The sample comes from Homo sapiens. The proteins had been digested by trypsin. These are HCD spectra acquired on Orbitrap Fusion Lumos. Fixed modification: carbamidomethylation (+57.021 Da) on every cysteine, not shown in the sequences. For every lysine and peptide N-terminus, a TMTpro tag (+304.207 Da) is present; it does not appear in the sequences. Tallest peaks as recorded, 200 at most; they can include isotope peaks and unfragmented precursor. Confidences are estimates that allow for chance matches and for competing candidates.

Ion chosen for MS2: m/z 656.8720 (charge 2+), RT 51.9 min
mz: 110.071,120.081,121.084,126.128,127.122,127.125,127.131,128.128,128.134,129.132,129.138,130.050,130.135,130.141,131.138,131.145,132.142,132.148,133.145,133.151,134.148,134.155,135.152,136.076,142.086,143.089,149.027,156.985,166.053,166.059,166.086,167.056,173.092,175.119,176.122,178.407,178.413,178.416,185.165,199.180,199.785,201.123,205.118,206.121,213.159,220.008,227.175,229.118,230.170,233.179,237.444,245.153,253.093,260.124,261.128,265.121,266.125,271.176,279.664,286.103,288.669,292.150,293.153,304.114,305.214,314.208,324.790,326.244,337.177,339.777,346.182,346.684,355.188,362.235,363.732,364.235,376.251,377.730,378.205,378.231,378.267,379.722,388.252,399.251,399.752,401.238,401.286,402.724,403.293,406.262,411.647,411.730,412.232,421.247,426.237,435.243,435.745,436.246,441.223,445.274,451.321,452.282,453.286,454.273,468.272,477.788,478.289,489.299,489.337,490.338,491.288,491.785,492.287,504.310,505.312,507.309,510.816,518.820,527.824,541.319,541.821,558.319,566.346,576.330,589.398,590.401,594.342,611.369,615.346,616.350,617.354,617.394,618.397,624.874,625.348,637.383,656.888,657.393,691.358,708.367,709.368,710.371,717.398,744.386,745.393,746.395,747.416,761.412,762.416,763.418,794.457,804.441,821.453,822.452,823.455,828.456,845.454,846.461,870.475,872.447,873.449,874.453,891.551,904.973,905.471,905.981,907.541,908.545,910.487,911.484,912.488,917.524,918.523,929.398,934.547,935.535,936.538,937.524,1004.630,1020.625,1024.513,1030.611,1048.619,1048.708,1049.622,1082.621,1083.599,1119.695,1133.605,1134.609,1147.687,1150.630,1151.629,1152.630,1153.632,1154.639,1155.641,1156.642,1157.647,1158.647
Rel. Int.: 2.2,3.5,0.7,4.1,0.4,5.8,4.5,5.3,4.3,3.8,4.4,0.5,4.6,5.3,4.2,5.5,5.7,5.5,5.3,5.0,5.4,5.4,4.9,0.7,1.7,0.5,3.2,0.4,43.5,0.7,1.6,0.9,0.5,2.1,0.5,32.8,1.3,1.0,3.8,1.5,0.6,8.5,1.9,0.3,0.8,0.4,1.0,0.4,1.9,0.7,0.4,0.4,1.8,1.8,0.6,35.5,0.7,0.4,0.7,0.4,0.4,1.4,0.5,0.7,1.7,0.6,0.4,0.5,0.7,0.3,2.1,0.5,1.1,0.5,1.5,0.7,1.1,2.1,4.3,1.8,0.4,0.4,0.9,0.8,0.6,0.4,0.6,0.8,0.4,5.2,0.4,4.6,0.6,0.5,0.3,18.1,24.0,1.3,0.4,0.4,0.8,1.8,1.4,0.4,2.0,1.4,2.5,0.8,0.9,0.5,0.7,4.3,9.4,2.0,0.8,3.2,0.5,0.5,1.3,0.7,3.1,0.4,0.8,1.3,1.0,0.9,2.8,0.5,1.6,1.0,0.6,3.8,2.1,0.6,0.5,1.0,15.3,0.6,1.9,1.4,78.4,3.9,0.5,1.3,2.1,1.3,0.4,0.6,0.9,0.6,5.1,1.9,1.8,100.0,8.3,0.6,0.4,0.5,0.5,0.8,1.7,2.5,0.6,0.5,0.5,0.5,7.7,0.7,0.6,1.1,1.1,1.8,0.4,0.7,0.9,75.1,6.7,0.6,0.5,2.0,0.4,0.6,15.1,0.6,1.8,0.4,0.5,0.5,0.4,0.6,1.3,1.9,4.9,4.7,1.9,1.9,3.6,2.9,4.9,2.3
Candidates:
1) TTSDLLLVM(ox): 0.99
Modified residues: oxidation on M9; Chemical formula: C51[13C]7H102N10[15N]2O19S; Theoretical neutral mass: 1311.7280 Da; Explained intensity: 67%; Bonds covered: 8 of 8; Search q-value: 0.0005; Protein: UTP--glucose-1-phosphate uridylyltransferase (UGP2, Q16851); Residues: 397-405; Protein's organism: Homo sapiens; Measured neutral mass: 1311.729 Da; Peptide ends: one end was not made by the enzyme; Residues whose order the peaks leave open: none
Assignments:
126.128: reporter
127.122: reporter
127.125: reporter
127.131: reporter
128.128: reporter
128.134: reporter
129.132: reporter
129.138: reporter
130.135: reporter
130.141: reporter
131.138: reporter
131.145: reporter
132.142: reporter
132.148: reporter
133.145: reporter
133.151: reporter
134.148: reporter
134.155: reporter
135.152: reporter
166.053: y1
167.056: y1 isotope
185.165: int(LV-CO)
199.180: int(LL-CO)
201.123: y2-CH4SO
213.159: int(LV)
227.175: int(LL)
229.118: int(DL)
265.121: y2
266.125: y2 isotope
286.103: int(TSD-H2O)
304.114: int(TSD)
305.214: intact tag
314.208: y3-CH4SO
326.244: int(LLV)
378.205: y3
378.267: a1
406.262: b1
489.299: b2-H2O
491.288: y4
507.309: b2
566.346: a3
576.330: b3-H2O
594.342: b3
624.874: p-CH4SO 2+
691.358: b4-H2O
709.368: b4
710.371: b4 isotope
794.457: a5
804.441: b5-H2O
822.452: b5
823.455: b5 isotope
907.541: a6
908.545: a6 isotope
917.524: b6-H2O
918.523: b6-H2O isotope
935.535: b6
936.538: b6 isotope
1020.625: a7
1030.611: b7-H2O
1048.619: b7
1049.622: b7 isotope
1119.695: a8
1147.687: b8